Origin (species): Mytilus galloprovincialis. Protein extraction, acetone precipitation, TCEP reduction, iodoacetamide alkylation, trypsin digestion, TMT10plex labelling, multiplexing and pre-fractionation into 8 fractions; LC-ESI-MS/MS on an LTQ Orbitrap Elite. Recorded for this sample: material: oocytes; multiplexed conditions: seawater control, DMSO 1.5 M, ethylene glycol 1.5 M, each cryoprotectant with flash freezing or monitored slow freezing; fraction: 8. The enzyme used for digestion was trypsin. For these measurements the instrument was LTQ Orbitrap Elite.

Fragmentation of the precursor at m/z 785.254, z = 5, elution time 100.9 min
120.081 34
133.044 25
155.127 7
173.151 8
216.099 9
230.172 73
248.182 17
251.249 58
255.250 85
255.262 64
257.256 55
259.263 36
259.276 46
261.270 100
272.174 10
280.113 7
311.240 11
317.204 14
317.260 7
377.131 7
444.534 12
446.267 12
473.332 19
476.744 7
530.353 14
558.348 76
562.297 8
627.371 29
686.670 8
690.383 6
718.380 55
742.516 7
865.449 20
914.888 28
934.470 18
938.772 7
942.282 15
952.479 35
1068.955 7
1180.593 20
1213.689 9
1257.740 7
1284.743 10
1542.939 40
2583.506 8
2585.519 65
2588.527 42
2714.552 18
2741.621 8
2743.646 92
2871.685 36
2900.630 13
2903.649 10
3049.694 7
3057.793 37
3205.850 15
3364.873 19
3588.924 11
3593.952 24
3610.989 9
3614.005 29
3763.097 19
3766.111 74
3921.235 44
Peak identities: 120.081 = imm F, 133.044 = imm C(cam), 230.172 = cleaved tag, 272.174 = y2, 317.204 = b1, 530.353 = a3, 558.348 = b3, 690.383 = a4, 718.380 = b4, 742.516 = y4, 865.449 = b5, 914.888 = y15 3+, 934.470 = b6-H2O, 952.479 = b6, 1068.955 = y19 3+, 1180.593 = b8, 1542.939 = y9, 2871.685 = y16, 3057.793 = y18, 3364.873 = y20
Ranked matches:
1. [TMT6plex]-SQIC[Carbamidomethyl]FSVEPVK[TMT6plex]EC[Carbamidomethyl]K[TMT6plex]PGC[Carbamidomethyl]K[TMT6plex]EIK[TMT6plex]PR [90%]
Mods: a TMT 6/10/11-plex tag on the N-terminus, carbamidomethylation on C4, a TMT 6/10/11-plex tag on K11, carbamidomethylation on C13, a TMT 6/10/11-plex tag on K14, carbamidomethylation on C17, a TMT 6/10/11-plex tag on K18 and a TMT 6/10/11-plex tag on K21
Formula: C159[13C]20H298N39[15N]5O46S3
Intensity explained: 33%
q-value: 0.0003
Source protein: Vitellogenin (MGAL_10B083961, A0A8B6F3S5)
Observed mass: 3921.234 Da